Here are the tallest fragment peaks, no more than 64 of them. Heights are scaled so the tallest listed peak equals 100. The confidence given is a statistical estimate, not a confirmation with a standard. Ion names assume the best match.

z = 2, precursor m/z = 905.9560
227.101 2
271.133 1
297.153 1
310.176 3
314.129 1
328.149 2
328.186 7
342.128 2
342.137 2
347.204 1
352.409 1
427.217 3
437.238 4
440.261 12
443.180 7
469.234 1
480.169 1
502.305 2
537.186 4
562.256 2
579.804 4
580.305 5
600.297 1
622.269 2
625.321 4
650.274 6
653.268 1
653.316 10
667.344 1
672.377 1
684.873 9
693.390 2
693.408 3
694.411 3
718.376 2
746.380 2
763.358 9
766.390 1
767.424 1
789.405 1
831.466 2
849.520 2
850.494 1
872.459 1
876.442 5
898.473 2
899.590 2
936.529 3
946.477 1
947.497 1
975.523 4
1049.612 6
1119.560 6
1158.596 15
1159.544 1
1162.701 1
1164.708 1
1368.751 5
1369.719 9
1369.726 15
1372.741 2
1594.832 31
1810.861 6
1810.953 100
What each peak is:
m/z 1594.832: y14
m/z 1158.596: y10
m/z 653.316: b6
m/z 684.873: y12 2+
m/z 443.180: b4
m/z 580.305: y10 2+ iso1
m/z 1368.751: y12
m/z 579.804: y10 2+
m/z 625.321: a6
m/z 437.238: internal PEPL
m/z 831.466: y7
m/z 718.376: y6
m/z 342.128: internal DPE
m/z 328.149: internal PET
m/z 347.204: y3
m/z 789.405: y14-NH3 2+
Interpretation: TDPEPLPETIEELATR
Reliability: 0.90
PTMs: none | Molecular formula: C78H127N19O30 | Calculated mass: 1809.8996 Da | Explained intensity: 30% | Backbone bonds with an ion: 6 of 15 | Order not shown by the fragments: T1-D2, P3-E4, P5-L6, P7-T9, E11-L13, A14-R16

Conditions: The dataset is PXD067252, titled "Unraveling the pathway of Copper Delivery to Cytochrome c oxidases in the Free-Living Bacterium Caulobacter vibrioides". The sample analysed here came from Caulobacter vibrioides NA1000. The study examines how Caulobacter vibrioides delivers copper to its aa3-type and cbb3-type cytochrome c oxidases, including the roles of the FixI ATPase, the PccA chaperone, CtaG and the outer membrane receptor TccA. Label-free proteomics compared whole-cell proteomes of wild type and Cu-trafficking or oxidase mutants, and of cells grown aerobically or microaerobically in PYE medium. The sample: strain: NA1000; material: whole cells. The peptides come from proteins digested with trypsin. Instrument | timsTOF Pro.